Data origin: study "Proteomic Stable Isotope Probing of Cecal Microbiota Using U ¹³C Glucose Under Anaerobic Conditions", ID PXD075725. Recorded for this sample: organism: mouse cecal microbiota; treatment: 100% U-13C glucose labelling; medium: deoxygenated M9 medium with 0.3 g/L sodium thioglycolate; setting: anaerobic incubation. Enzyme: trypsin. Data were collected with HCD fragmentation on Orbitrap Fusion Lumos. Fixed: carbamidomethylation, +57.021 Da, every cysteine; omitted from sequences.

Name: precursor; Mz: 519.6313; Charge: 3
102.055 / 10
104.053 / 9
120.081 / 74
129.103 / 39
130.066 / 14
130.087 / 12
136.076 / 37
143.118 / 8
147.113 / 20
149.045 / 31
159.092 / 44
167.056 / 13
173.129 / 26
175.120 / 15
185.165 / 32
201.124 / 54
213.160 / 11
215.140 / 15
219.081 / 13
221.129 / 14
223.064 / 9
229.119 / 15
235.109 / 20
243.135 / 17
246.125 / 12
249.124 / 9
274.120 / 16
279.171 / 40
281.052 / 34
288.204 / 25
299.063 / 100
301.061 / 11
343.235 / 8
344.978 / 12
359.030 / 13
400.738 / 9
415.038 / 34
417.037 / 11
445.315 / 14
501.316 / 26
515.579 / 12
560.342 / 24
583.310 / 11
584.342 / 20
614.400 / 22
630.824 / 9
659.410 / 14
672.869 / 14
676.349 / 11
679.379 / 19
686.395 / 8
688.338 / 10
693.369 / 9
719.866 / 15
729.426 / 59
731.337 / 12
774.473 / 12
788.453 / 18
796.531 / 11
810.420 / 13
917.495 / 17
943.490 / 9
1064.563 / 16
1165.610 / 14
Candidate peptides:
1. VIKENPFDINVLR, high, 99%
Modifications: none | Molecular formula: C71H117N19O20 | Calculated mass: 1555.8722 Da | Order taken from the database: V1-I2, K3-N5, P6-F7, N10-V11
Assigned peaks:
120.081	immonium F
729.426	y6
185.165	a2
501.316	y4
288.204	y2
614.400	y5
584.342	b5
175.120	y1
672.869	y11(2+)
213.160	b2
102.055	immonium E
943.490	b8